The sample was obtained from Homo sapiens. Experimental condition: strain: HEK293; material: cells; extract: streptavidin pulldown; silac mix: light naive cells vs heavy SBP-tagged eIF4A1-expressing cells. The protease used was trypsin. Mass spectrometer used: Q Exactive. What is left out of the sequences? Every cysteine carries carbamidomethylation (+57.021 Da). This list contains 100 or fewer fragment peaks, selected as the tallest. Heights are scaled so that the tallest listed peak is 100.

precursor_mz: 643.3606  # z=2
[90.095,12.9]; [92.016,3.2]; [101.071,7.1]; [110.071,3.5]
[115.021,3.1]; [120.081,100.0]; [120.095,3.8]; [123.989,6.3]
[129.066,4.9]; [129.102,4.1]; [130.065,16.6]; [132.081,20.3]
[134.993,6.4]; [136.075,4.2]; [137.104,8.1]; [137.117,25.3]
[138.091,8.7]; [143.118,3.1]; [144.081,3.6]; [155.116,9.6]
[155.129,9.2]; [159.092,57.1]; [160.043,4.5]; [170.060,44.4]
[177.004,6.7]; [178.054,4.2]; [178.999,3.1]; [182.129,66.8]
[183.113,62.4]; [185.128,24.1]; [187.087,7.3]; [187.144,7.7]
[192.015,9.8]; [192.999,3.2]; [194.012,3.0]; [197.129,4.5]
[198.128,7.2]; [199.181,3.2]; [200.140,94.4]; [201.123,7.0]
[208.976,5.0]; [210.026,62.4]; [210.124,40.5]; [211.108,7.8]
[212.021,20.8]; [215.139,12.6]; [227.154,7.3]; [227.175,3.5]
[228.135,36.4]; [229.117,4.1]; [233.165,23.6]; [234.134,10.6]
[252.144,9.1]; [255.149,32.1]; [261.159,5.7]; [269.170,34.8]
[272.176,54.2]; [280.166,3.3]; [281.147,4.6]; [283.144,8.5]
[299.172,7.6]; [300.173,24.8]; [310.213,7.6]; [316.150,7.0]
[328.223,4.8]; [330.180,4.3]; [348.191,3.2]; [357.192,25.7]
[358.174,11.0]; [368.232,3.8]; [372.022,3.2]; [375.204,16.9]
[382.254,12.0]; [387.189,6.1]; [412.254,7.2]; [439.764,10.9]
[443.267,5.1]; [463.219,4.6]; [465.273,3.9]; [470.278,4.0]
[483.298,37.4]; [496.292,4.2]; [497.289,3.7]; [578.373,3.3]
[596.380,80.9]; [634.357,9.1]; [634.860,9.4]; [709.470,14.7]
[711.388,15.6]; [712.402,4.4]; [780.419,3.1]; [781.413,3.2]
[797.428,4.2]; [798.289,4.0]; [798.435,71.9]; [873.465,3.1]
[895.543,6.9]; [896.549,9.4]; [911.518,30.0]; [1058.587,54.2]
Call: QVFISDIALNR(+10.01)
Reliability: almost certain, 99%
PTMs: a heavy SILAC label on R11; Molecular formula: C51[13C]6H94N12[15N]4O17; Bonds covered: 8 of 10; Protein: Inhibitor of Bruton tyrosine kinase (IBTK, Q9P2D0); Location: 437-447; Organism: Homo sapiens; Measured neutral mass: 1284.707 Da
Peak labels: 101.071 (a1) | 120.081 (immonium F) | 183.113 (IS-H2O internal) | 185.128 (y1) | 200.140 (a2) | 201.123 (IS internal) | 210.124 (b2-H2O) | 211.108 (b2-NH3) | 228.135 (b2) | 229.117 (DI internal) | 233.165 (FI-CO internal) | 261.159 (FI internal) | 299.172 (y2) | 316.150 (ISD internal) | 330.180 (FIS-H2O internal) | 348.191 (FIS internal) | 357.192 (b3-H2O) | 358.174 (b3-NH3) | 375.204 (b3) | 387.189 (SDIA internal) | 412.254 (y3) | 463.219 (FISD internal) | 470.278 (b4-H2O) | 483.298 (y4) | 596.380 (y5) | 634.357 (prec-H2O++) | 634.860 (prec-NH3++) | 780.419 (y7-H2O) | 781.413 (y7-NH3) | 798.435 (y7) | 911.518 (y8) | 1058.587 (y9)